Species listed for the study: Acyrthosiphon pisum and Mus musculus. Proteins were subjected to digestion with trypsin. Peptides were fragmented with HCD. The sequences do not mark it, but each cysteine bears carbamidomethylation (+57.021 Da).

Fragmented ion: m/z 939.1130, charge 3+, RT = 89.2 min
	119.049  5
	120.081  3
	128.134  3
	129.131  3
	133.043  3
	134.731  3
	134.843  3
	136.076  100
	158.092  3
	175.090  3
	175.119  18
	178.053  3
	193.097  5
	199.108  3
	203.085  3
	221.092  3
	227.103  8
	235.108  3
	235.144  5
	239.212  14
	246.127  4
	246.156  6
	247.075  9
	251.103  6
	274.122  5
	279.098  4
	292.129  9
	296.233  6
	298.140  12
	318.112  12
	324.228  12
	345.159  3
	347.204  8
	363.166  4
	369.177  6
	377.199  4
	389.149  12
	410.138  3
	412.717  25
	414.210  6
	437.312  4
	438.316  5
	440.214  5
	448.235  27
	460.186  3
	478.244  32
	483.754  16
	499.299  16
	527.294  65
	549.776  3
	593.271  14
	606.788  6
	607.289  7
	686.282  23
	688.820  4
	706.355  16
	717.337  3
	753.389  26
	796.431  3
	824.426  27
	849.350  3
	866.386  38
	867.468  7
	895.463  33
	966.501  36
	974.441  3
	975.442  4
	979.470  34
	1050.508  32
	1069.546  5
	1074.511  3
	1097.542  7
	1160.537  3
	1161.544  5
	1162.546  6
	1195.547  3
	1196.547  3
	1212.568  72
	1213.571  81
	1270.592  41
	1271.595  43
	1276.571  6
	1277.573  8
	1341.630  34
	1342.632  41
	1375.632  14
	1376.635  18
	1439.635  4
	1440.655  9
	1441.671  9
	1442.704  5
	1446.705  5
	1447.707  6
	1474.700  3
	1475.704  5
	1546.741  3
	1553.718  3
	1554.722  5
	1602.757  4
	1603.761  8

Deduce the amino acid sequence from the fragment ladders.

For precursor m/z 939.1130 and charge 3+: neutral mass 2814.317 Da.

Series: y; read from: C-terminus; start: water plus a proton (19.018):
y1 175.119: +156.101 = R
y2 246.156: +71.037 = A
y3 347.204: +101.048 = T
y4 478.244: +131.040 = M
y5 593.271: +115.027 = D
y6 706.355: +113.084 = L/I
y7 866.386: +160.031 = C(+57.02)
y8 979.470: +113.084 = L/I
y9 1050.508: +71.038 = A
y10 1213.571: +163.063 = Y
y11 1270.592: +57.021 = G
y12 1341.630: +71.038 = A
y14 1603.761: +262.131 = a gap that could be V + Y
From the last y ion up to MH+: 1211.56 = residues not identified by this step

From a start of one proton (1.007), the b ions read from the N-terminal end:
b 414.210: +413.203 = residues not identified by this step
b 527.294: +113.084 = L/I
b 753.389: +226.095 = a gap that could be E + P
b 824.426: +71.037 = A
b 895.463: +71.037 = A
b 966.501: +71.038 = A
b 1097.542: +131.041 = M
b 1212.568: +115.026 = D
b 1375.632: +163.064 = Y
b 1474.700: +99.068 = V
b 1602.757: +128.057 = a gap that could be Q, or A + G

These singly charged ions give only part of the sequence: <413.203>L<226.095>AAAMDYVAGYALCLDMTAR. L = Leu or Ile.

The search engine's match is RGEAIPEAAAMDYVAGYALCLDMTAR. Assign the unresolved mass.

Gap 413.203 -> RGEA (413.202)
Gap 226.095 -> PE (226.095)
The peptide's calculated mass is 2814.314 Da.

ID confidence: almost certain, 99%
Peak annotations:
imm(Y) 136.076
y(10) 1213.571
b(12) 1212.568
b(5) 527.294
y(11) 13C 1271.595
y(11) 1270.592
y(12) 13C 1342.632
y(7) 866.386
b(10) 966.501
y(8) 979.470
y(12) 1341.630
b(9) 895.463
y(9) 1050.508
y(4) 478.244
b(8) 824.426
b(9) 2+ 448.235
b(7) 753.389
b(8) 2+ 412.717
y(1) 175.119
b(13) 13C 1376.635
b(10) 2+ 483.754
y(6) 706.355
a(5) 499.299
b(13) 1375.632
y(5) 593.271
int. AMD 318.112
int. CLD 389.149
int. PEA 298.140
int. AGY 292.129
int. MD 247.075
int. PE 227.103
y(3) 347.204
y(14) 1603.761
b(11) 1097.542
a(9) 867.468
y(10) 2+ 607.289
int. PEAA 369.177
a(14) 13C 1447.707
y(2) 246.156
int. DY-CO 251.103
b(12) 2+ 606.788
b(4) 414.210
int. GY-CO 193.097
int. LC 274.122
b(14) 13C 1475.704
a(14) 1446.705
int. PEAAA 440.214
a(11) 1069.546
b(16) 1602.757
int. DY 279.098
b(7) 2+ 377.199
int. LC-CO 246.127
int. AGYA 363.166
imm(C(cam)) 133.043
int. AM 203.085
int. AM-CO 175.090
b(14) 1474.700
y(10)-NH3 1196.547
int. GY 221.092
b(12)-NH3 1195.547
y(1)-NH3 158.092
a(8) 796.431
int. ALC 345.159
int. YA 235.108
int. PE-CO 199.108
b(22)-H2O 2+ 1160.537
int. MDY 410.138